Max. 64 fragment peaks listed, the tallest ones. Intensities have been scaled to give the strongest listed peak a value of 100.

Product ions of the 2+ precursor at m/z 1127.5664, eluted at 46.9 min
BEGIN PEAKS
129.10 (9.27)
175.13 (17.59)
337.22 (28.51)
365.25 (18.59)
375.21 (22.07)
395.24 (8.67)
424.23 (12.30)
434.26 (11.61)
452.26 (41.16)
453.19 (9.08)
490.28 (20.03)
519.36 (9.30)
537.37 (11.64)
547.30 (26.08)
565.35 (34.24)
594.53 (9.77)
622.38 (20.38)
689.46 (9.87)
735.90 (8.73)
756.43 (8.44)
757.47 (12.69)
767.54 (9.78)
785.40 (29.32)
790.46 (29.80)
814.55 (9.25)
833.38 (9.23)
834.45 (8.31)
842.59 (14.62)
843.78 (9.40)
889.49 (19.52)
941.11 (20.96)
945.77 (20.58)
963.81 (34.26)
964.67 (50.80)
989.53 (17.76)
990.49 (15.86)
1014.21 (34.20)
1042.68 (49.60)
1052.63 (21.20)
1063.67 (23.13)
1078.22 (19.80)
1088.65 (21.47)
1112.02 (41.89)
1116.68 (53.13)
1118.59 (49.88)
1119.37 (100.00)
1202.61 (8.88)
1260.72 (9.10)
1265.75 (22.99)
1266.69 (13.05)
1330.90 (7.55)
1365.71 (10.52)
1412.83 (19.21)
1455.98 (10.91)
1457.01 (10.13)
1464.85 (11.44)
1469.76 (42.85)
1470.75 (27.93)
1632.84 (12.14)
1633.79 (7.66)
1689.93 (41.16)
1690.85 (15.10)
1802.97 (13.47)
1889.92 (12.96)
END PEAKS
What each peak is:
175.13,y1+ +R
375.21,y3+ +AE
490.28,y4+ +D
689.46,y6+ +AK
790.46,y7+ +T
889.49,y8+ +V
1052.63,y9+ +Y
1265.75,y11+ +VN
1412.83,y12+ +F
1469.76,y13+ +G
1632.84,y14+ +Y
1689.93,y15+ +G
1802.97,y16+ +L
1889.92,y17+ +S
945.77,y17++
1014.21,y18++ +H
1042.68,y19++ +G
1078.22,y20++ +A
365.25,b4+
452.26,b5+ +S
565.35,b6+ +L
622.38,b7+ +G
785.40,b8+ +Y
842.59,b9+ +G
989.53,b10+ +F
1088.65,b11+ +V
1202.61,b12+ +N
1365.71,b13+ +Y
1464.85,b14+ +V
434.26,b5-H2O+
547.30,b6-H2O+
767.54,b8-H2O+
337.22,a4+
424.23,a5+
537.37,a6+
757.47,a8+
814.55,a9+
1118.59,p-H2O++
453.19,b5+ isotope
843.78,b9+ isotope
1266.69,y11+ isotope
1470.75,y13+ isotope
1633.79,y14+ isotope
1690.85,y15+ isotope
Top hit: VAGHSLGYGFVNYVTAKDAER
How sure: 99%
Molecular formula: C101H152N28O31 | Precursor mass error: +0.2 ppm | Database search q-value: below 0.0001 | Residues whose order the peaks leave open: A16-K17, A19-E20

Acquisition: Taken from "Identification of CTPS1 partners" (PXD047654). Taxon: Homo sapiens. Sample details: strain: HEK293T; material: cells; extract: GFP-Trap immunoprecipitate, on-bead tryptic digest. The digest was prepared with trypsin. The instrument in this experiment was Orbitrap Fusion; ions were fragmented by HCD. Low-resolution MS/MS; allow 0.5 m/z on fragment masses.